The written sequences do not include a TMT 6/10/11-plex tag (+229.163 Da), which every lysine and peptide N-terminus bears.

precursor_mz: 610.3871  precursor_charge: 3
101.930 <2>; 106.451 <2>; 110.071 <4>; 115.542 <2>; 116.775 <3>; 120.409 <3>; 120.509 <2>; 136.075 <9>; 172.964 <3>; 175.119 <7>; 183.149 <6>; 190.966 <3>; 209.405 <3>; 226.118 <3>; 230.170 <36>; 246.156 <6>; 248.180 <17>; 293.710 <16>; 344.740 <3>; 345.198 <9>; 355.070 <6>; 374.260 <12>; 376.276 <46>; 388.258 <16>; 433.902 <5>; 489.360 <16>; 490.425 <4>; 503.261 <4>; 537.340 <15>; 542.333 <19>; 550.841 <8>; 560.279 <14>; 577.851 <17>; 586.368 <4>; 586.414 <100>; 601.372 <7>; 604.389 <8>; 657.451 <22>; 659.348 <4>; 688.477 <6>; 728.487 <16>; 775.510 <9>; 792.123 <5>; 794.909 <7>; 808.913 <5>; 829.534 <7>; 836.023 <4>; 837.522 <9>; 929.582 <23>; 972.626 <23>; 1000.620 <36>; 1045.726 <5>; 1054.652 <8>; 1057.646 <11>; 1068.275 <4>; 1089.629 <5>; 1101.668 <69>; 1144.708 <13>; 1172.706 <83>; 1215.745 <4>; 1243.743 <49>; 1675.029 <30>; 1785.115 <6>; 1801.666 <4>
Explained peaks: 376.276 [y1]; 489.360 [y2]; 586.414 [y3]; 293.710 [y3 2+]; 657.451 [y4]; 728.487 [y5]; 829.534 [y6]; 1054.652 [y9]; 688.477 [b2]; 344.740 [b2 2+]; 775.510 [b3]; 388.258 [b3 2+]; 929.582 [b5]; 1000.620 [b6]; 1101.668 [b7]; 1172.706 [b8]; 1243.743 [b9]; 542.333 [b7-H2O 2+]; 577.851 [b8-H2O 2+]; 972.626 [a6]; 1144.708 [a8]; 1215.745 [a9]; 604.389 [precursor-H2O 3+]; 226.118 [int. PGA]; 230.170 [intact tag]
Best match: KTSPGATAAPIK
Match confidence: 99%
Mods: only the fixed ones; Monoisotopic mass: 1828.1391 Da; Cleavages seen: 9 of 11; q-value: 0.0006; Precursor neutral mass: 1828.139 Da

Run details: The biological material was derived from Canis lupus familiaris. Recorded for this sample: strain: MDCK-II. Proteins were subjected to digestion with trypsin. The mass spectrometer was Orbitrap Fusion Lumos.